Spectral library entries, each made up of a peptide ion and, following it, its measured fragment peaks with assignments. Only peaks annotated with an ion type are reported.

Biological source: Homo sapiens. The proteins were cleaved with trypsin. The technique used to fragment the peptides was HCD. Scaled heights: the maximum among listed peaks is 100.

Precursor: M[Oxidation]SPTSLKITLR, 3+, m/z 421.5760
158.093:5 y1-NH3; 171.077:12 b2-CH4SO; 175.119:51 y1;
207.081:34 a2; 235.075:17 b2; 268.130:18 b3-CH4SO;
286.139:4 internal SPT; 288.203:23 y2; 389.251:100 y3;
502.336:90 y4; 630.432:33 y5; 830.547:19 y7;
931.593:10 y8
Match confidence: almost certain, 99%